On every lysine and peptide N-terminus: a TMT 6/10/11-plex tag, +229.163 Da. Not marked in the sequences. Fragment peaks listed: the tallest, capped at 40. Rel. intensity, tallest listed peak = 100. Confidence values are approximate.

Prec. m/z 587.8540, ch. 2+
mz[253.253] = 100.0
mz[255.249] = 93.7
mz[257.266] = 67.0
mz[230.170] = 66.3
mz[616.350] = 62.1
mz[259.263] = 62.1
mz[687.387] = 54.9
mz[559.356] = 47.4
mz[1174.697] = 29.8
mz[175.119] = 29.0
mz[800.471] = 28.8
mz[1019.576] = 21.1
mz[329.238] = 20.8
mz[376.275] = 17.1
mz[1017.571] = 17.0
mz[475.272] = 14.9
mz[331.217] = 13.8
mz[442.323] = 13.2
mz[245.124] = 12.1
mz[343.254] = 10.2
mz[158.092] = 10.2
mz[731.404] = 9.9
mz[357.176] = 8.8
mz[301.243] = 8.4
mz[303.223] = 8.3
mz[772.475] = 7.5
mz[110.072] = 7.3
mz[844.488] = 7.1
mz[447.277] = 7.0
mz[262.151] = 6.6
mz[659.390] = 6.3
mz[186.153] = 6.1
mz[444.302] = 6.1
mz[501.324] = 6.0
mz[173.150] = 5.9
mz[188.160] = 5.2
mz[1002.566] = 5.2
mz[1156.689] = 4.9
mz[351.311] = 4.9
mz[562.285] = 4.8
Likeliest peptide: TLGDALISR
How sure: 99%
Modified residues: only the fixed ones; Explained intensity: 46%; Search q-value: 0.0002; Residues the ladder does not order: none
What each peak is:
175.119  y1
262.151  y2
559.356  y5
731.404  y7
844.488  y8
331.217  b1
444.302  b2
501.324  b3
616.350  b4
687.387  b5
800.471  b6
158.092  y1-17
245.124  y2-17
303.223  a1
659.390  a5
772.475  a6
1174.697  precursor
357.176  internal LGDA
230.170  tag ion

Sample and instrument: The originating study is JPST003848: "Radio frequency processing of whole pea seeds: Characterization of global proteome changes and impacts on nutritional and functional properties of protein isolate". Sample organism: Lathyrus oleraceus subsp. oleraceus. Sample details: material: seed protein isolate. The sample was digested using trypsin. Measured on Q Exactive.